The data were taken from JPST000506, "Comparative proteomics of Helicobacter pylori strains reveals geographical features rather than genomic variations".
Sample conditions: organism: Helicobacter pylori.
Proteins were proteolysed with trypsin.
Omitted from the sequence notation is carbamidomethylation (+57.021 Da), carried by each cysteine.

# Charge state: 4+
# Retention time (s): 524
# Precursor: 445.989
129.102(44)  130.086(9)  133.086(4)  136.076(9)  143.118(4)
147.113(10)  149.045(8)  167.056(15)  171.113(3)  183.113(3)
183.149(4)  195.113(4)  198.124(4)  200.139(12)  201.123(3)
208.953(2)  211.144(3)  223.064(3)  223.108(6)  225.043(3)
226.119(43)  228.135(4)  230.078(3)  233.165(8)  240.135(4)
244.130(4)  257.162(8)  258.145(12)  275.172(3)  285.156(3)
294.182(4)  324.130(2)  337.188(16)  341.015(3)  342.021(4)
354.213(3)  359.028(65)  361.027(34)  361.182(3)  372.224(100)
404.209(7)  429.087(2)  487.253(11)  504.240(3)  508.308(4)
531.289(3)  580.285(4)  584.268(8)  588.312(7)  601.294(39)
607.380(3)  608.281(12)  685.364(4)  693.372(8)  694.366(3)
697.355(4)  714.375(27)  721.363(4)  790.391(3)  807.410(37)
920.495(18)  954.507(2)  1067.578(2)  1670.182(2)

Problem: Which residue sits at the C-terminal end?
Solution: K, lysine.

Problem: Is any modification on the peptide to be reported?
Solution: Negative.

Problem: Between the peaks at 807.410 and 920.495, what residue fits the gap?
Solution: The gap is 113.085, which matches leucine or isoleucine (L/I), residue mass 113.084.

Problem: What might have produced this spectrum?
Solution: AKGEHGLNIFINDPQK
Confidence: confident
Other candidates: none

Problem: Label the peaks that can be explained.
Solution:
m/z 129.102: y1-H2O+
m/z 130.086: y1-NH3+
m/z 143.118: internal GL-CO
m/z 147.113: y1+
m/z 171.113: internal GL
m/z 183.113: b2-NH3+
m/z 198.124: internal PQ-CO
m/z 200.139: b2+
m/z 226.119: internal PQ
m/z 228.135: internal LN
m/z 230.078: internal ND
m/z 240.135: b3-NH3+
m/z 244.130: y4++
m/z 257.162: b3+
m/z 258.145: y2-NH3+
m/z 275.172: y2+
m/z 285.156: internal GLN
m/z 324.130: internal GEH
m/z 354.213: y3-H2O+
m/z 372.224: y3+
m/z 404.209: b8++
m/z 487.253: y4+
m/z 580.285: b6+
m/z 584.268: y5-NH3+
m/z 601.294: y5+
m/z 693.372: b7+
m/z 697.355: y6-NH3+
m/z 714.375: y6+
m/z 790.391: b8-NH3+
m/z 807.410: b8+
m/z 920.495: b9+

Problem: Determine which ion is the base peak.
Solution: The ion y3+ gives the peak at m/z 372.224; it corresponds to the last 3 residues (PQK), charge 1+.